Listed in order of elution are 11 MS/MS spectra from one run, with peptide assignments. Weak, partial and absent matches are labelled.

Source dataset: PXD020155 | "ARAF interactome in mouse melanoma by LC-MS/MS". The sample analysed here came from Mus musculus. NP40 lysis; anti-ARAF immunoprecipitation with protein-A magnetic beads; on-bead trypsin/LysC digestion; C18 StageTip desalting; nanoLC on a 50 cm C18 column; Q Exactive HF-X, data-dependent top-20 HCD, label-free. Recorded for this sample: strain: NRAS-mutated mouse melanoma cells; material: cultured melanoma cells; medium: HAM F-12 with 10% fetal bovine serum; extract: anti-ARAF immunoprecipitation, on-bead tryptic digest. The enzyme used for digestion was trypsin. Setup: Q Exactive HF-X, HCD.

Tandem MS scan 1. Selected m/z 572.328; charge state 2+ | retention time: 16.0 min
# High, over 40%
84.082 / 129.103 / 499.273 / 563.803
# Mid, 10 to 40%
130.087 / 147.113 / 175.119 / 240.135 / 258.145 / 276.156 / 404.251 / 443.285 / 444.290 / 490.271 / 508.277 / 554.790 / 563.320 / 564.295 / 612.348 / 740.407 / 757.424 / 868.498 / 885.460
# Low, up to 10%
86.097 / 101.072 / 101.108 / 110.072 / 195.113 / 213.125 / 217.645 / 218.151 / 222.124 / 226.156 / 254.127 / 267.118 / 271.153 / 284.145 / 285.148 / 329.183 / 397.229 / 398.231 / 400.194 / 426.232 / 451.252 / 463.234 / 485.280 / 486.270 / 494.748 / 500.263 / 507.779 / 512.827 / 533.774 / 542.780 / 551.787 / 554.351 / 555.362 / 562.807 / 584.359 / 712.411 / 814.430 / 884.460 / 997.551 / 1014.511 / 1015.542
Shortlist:
  NREVLQKEK - almost certain
PTMs: none | Formula: C48H86N16O16 | Calculated monoisotopic mass: 1142.6408 Da
Assigned peaks: 84.082 = Imm-K-NH3; 86.097 = Imm-L/I; 101.072 = Imm-Q; 101.108 = Imm-K; 129.103 = y1-H2O+; 130.087 = y1-NH3+; 147.113 = y1+; 254.127 = b2-NH3+; 258.145 = y2-H2O+; 271.153 = b2+; 276.156 = y2+; 400.194 = b3+; 404.251 = y3+; 490.271 = b8-H2O++; 499.273 = b8++; 563.320 = p-H2O++; 612.348 = b5+; 712.411 = a6+; 740.407 = b6+; 868.498 = b7+; 997.551 = b8+

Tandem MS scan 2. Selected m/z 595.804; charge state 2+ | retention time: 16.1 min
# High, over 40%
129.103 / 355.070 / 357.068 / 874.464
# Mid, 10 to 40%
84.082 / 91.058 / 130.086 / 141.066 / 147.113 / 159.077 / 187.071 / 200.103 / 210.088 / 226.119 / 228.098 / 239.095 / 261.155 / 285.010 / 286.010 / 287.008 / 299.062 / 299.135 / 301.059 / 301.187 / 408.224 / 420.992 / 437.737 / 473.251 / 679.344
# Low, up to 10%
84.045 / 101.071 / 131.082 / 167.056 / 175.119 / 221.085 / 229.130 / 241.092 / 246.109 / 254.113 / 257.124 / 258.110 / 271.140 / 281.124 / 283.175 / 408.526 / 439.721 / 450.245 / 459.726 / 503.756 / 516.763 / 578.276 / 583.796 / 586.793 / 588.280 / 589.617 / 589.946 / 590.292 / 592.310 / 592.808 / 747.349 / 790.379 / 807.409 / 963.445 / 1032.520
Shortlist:
  GTSAPAKESSQK - highly likely
PTMs: none | Formula: C48H83N15O20 | Calculated monoisotopic mass: 1189.5939 Da
Assigned peaks: 84.045 = Imm-E-H2O; 84.082 = Imm-K-NH3; 101.071 = Imm-Q; 129.103 = y1-H2O+; 130.086 = y1-NH3+; 131.082 = a2+; 141.066 = b2-H2O+; 147.113 = y1+; 159.077 = b2+; 228.098 = b3-H2O+; 246.109 = b3+; 299.135 = b4-H2O+; 437.737 = y8++; 473.251 = y9++; 516.763 = y10++; 578.276 = y5+; 586.793 = p-H2O++; 874.464 = y8+; 1032.520 = y10+

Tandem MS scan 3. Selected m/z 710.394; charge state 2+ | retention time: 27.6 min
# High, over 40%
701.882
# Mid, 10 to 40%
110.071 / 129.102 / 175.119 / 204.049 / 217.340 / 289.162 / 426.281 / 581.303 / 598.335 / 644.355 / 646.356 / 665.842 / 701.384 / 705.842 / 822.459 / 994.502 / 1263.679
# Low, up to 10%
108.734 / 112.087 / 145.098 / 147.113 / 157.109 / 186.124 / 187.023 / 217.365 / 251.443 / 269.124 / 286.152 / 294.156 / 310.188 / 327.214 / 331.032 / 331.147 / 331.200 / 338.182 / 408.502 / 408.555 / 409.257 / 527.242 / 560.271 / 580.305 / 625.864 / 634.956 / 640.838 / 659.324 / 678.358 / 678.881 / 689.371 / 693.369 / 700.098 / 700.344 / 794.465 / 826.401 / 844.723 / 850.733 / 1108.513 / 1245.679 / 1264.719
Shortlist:
  RVAVPNGQPPSAAR - highly likely
PTMs: none | Formula: C60H102N22O18 | Calculated monoisotopic mass: 1418.7742 Da
Assigned peaks: 112.087 = Imm-R-NH3; 157.109 = y1-H2O+; 175.119 = y1+; 269.124 = internal-PNG; 310.188 = b3-NH3+; 327.214 = b3+; 409.257 = b4-NH3+; 426.281 = b4+; 581.303 = y6-NH3+; 598.335 = y6+; 701.384 = p-H2O++; 701.882 = p-NH3++; 794.465 = a8+; 822.459 = b8+; 994.502 = y10+; 1245.679 = b13+; 1263.679 = y13+

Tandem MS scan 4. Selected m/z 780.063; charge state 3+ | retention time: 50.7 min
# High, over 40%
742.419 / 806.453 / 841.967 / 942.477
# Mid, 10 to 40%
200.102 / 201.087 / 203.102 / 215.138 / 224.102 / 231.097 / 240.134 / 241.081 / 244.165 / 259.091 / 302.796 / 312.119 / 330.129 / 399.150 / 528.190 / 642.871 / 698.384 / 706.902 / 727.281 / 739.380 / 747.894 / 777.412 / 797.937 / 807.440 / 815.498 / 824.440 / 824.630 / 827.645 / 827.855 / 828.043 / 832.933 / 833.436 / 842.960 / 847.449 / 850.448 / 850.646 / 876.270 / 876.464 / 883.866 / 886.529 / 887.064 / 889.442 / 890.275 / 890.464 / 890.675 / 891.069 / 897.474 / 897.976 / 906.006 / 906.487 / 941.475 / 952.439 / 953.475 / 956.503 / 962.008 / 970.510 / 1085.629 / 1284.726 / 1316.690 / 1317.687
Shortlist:
  (pyro)-QSAEEQAQAQAQAQAAAEKLRK - highly likely
PTMs: cyclisation to pyroglutamate on the N-terminus | Formula: C96H160N32O36 | Calculated monoisotopic mass: 2337.1673 Da
Assigned peaks: 312.119 = internal-AEE-H2O; 330.129 = internal-AEE; 399.150 = b4+; 528.190 = b5+; 642.871 = y12++; 698.384 = y13-NH3++; 706.902 = y13++; 727.281 = b7+; 742.419 = y14++; 797.937 = y15-NH3++; 806.453 = y15++; 815.498 = y7+; 833.436 = y16-NH3++; 841.967 = y16++; 886.529 = y8+; 897.474 = y17-NH3++; 897.976 = y17-NH3++ M+1; 906.006 = y17++; 962.008 = y18-NH3++; 970.510 = y18++; 1085.629 = y10+; 1284.726 = y12+

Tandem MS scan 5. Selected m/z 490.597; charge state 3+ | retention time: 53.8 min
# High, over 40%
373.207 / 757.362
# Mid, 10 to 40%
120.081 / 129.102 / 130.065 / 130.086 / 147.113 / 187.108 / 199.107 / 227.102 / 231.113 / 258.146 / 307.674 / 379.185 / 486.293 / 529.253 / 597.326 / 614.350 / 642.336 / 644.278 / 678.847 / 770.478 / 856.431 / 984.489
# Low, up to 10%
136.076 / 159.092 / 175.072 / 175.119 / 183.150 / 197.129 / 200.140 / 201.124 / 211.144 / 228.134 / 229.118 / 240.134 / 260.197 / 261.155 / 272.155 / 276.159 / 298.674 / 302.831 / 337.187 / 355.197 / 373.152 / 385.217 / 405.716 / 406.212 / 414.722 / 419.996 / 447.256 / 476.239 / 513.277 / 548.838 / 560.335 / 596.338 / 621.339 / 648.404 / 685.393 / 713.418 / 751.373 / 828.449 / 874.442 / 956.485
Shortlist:
  LDRWADVQLPEK - almost certain
PTMs: none | Formula: C66H104N18O20 | Calculated monoisotopic mass: 1468.7674 Da
Assigned peaks: 129.102 = y1-H2O+; 130.086 = y1-NH3+; 147.113 = y1+; 159.092 = Imm-W; 183.150 = internal-LP-CO; 187.108 = y3++; 199.107 = internal-PE-CO; 200.140 = internal-VQ-CO; 201.124 = a2+; 211.144 = internal-LP; 227.102 = internal-PE; 228.134 = internal-VQ; 229.118 = b2+; 258.146 = y2-H2O+; 276.159 = y2+; 298.674 = y5-H2O++; 307.674 = y5++; 355.197 = y3-H2O+; 373.152 = internal-WAD; 373.207 = y3+; 379.185 = b6++; 385.217 = b3+; 405.716 = y7-H2O++; 406.212 = y7-NH3++; 414.722 = y7++; 486.293 = y4+; 529.253 = internal-DRWA; 596.338 = y5-H2O+; 597.326 = y5-NH3+; 614.350 = y5+; 621.339 = y10++; 642.336 = b5+; 678.847 = y11++; 713.418 = y6+; 757.362 = b6+; 828.449 = y7+; 856.431 = b7+; 984.489 = b8+

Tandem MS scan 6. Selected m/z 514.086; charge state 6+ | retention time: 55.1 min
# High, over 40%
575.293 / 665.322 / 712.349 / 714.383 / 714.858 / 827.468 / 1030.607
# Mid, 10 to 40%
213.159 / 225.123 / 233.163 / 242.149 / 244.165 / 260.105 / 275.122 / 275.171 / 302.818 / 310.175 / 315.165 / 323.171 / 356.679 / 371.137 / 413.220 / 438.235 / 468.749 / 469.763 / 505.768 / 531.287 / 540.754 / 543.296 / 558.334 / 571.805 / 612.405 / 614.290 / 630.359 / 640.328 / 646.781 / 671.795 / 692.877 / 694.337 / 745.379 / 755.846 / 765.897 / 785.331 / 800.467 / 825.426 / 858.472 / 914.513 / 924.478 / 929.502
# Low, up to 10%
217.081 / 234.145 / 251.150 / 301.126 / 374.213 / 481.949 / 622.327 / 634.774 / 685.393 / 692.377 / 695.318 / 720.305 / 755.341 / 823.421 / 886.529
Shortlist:
  LQMQIGSHEHFNSWNQGFIIHHYAGK - highly likely
PTMs: none | Formula: C140H199N41O37S | Calculated monoisotopic mass: 3078.4671 Da
Assigned peaks: 225.123 = b2-NH3+; 242.149 = b2+; 275.171 = y3+; 356.679 = y6++; 413.220 = y7++; 438.235 = y4+; 469.763 = y8++; 543.296 = y9++; 571.805 = y10++; 575.293 = y5+; 695.318 = y6-NH3+; 712.349 = y6+; 755.341 = b13++; 755.846 = b13++ M+1; 825.426 = y7+

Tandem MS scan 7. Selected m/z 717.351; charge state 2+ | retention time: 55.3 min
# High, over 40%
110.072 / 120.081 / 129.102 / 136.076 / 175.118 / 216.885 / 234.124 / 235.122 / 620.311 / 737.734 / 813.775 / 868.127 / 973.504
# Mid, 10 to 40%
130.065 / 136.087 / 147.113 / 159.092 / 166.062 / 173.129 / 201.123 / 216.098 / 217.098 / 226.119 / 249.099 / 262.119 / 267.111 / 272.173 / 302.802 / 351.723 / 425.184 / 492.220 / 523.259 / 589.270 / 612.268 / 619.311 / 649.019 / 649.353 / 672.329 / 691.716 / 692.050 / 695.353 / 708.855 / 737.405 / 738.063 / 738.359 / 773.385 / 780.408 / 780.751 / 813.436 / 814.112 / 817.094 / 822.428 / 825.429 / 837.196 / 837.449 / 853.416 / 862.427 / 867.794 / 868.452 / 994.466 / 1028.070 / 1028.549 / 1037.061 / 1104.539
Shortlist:
  (pyro)-QATRGDGLAFQMR - highly likely
PTMs: cyclisation to pyroglutamate on the N-terminus | Formula: C60H96N20O19S | Calculated monoisotopic mass: 1432.6881 Da
Assigned peaks: 120.081 = Imm-F; 175.118 = y1+; 612.268 = b6+; 822.428 = y7+; 853.416 = b9+; 994.466 = y9+

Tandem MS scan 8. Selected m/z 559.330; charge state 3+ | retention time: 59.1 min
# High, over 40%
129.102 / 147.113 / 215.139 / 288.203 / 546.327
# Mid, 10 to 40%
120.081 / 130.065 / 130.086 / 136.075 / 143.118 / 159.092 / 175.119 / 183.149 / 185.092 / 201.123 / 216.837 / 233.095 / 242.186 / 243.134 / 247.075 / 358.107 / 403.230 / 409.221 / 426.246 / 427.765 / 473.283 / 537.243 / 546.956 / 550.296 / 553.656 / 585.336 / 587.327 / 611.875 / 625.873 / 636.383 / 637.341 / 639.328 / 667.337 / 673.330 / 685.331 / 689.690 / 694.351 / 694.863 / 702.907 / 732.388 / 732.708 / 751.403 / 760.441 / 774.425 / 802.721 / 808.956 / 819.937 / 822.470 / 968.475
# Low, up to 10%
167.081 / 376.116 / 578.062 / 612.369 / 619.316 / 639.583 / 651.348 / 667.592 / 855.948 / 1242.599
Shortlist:
  RLVSELRWPIPGPR - almost certain
PTMs: none | Formula: C77H126N24O18 | Calculated monoisotopic mass: 1674.9682 Da
Assigned peaks: 159.092 = Imm-W; 175.119 = y1+; 409.221 = y4-NH3+; 426.246 = y4+; 427.765 = b7++; 546.327 = y9++; 553.656 = p-NH3+++; 585.336 = b5+; 625.873 = b10++; 636.383 = y6+; 702.907 = b12++; 760.441 = y13++; 822.470 = y7+

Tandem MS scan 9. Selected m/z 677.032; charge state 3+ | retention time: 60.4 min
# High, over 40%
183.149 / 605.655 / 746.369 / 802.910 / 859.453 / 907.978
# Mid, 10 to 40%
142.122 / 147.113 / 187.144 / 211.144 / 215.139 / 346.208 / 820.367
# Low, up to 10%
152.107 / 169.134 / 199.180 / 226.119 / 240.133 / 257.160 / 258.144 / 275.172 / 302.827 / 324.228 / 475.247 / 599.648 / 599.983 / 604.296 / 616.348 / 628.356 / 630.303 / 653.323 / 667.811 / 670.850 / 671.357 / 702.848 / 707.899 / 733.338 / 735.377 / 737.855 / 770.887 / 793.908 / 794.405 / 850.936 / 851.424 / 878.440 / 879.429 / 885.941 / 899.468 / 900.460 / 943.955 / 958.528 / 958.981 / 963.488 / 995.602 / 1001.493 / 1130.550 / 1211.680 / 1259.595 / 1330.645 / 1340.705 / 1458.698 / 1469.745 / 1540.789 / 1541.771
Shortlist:
  LTPLLSVRESLSEEEAQK - almost certain
PTMs: none | Formula: C87H149N23O32 | Calculated monoisotopic mass: 2028.0739 Da
Assigned peaks: 147.113 = y1+; 183.149 = internal-PL-CO; 187.144 = a2+; 211.144 = internal-PL; 215.139 = b2+; 257.160 = y2-H2O+; 258.144 = y2-NH3+; 275.172 = y2+; 324.228 = internal-PLL; 346.208 = y3+; 475.247 = y4+; 604.296 = y5+; 605.655 = y16+++; 653.323 = y11++; 671.357 = p-NH3+++; 702.848 = y12++; 733.338 = y6+; 737.855 = y13-NH3++; 746.369 = y13++; 793.908 = y14-H2O++; 794.405 = y14-NH3++; 802.910 = y14++; 820.367 = y7+; 850.936 = y15-NH3++; 859.453 = y15++; 899.468 = y16-NH3++; 907.978 = y16++

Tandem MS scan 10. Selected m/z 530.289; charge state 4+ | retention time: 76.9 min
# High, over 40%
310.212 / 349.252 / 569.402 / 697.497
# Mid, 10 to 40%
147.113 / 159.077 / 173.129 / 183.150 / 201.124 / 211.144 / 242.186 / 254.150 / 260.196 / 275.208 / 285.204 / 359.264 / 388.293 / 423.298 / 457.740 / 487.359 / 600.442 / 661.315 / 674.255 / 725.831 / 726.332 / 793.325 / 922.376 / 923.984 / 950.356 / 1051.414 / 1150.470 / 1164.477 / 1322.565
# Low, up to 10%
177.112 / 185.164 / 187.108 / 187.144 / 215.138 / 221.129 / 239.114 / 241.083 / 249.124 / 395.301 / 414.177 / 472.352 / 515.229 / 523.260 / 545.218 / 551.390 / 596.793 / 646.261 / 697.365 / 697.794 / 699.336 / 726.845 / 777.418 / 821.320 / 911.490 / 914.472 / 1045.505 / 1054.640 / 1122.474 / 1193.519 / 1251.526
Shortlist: no peptide assigned

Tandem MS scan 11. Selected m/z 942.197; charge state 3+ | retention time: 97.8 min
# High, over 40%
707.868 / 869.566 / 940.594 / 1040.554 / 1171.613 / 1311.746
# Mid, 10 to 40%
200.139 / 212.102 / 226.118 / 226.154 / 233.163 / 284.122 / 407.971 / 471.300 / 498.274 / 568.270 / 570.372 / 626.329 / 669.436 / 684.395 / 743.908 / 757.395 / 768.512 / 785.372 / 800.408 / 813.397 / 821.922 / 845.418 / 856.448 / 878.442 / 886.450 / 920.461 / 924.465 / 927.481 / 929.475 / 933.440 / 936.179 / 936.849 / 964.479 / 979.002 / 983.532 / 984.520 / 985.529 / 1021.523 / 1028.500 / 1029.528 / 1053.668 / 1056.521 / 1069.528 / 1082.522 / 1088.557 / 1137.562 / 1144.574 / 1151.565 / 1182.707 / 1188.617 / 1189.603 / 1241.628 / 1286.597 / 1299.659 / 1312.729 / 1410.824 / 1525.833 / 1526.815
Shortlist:
  SILRVDGDALMKDVEEIATVVVAKPR - highly likely
PTMs: none | Formula: C123H214N34O39S | Calculated monoisotopic mass: 2823.5528 Da
Assigned peaks: 200.139 = internal-AK; 226.154 = internal-KP; 471.300 = y4+; 570.372 = y5+; 669.436 = y6+; 684.395 = b6+; 707.868 = b13++; 757.395 = b14++; 768.512 = y7+; 813.397 = b15-NH3++; 821.922 = b15++; 856.448 = b8+; 869.566 = y8+; 886.450 = b16++; 927.481 = b9+; 936.179 = p-H2O+++; 940.594 = y9+; 1040.554 = b10+; 1053.668 = y10+; 1171.613 = b11+; 1182.707 = y11+; 1311.746 = y12+; 1312.729 = y24++; 1410.824 = y13+; 1525.833 = y14+